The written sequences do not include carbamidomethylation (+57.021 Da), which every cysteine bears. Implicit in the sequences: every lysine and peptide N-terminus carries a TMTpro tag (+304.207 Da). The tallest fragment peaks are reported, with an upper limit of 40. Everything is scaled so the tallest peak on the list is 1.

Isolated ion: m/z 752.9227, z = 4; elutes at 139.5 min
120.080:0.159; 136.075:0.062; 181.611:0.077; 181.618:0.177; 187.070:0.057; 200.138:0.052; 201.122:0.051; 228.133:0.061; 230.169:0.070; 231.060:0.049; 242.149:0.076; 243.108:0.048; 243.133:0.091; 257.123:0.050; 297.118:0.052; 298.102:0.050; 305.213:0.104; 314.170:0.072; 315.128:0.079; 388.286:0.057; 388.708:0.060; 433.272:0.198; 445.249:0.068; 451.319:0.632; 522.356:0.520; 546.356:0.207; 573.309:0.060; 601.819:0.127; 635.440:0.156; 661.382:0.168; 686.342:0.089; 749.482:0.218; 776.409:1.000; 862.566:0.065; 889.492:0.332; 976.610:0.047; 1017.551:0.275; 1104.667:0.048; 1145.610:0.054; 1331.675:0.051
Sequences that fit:
#1 GAIDDLQQGELEAFIQNLNLAK (confidence 99%)
Modified residues: only the fixed ones | Chemical formula: C121[13C]14H220N30[15N]4O42 | Precursor mass error: +4.7 ppm | Matched intensity: 84% | Cleavages seen: 15 of 21 | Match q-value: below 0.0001 | From protein: CCAAT/enhancer-binding protein zeta (CEBPZ, Q03701) | Neutral mass: 3007.662 Da | Residues the ladder does not order: G1-A2, G9-E10, L11-I15
Peak labels: imm F = 120.080 | int. GE = 187.070 | int. NL-CO = 200.138 | int. NL = 228.133 | int. DD = 231.060 | int. LQ = 242.149 | int. QN = 243.108 | int. EL = 243.133 | int. QQ = 257.123 | int. QGE-H2O = 297.118 | tag ion = 305.213 | int. LEA = 314.170 | int. QGE = 315.128 | b2 = 433.272 | y1 = 451.319 | y2 = 522.356 | b3 = 546.356 | y3 = 635.440 | b4 = 661.382 | y4 = 749.482 | b5 = 776.409 | y5 = 862.566 | b6 = 889.492 | y6 = 976.610 | b7 = 1017.551 | y7 = 1104.667 | b8 = 1145.610 | b10 = 1331.675

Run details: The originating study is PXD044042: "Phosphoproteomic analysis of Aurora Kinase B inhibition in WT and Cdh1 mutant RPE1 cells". The biological source of the sample is Homo sapiens. Urea lysis, reduction/alkylation, LysC/trypsin digestion, TMT16 labelling, pooling, Fe-NTA phosphopeptide enrichment, StageTip desalting; hrMS2 on Orbitrap Eclipse (flow-through fractionated by basic reverse phase for RTS-SPS-MS3). Experimental condition: strain: RPE1; material: cells; tmt mix: wild type and Cdh1 mutant, barasertib and untreated. The proteins had been digested by trypsin. The measurements used Orbitrap Eclipse as the mass spectrometer and HCD for fragmentation.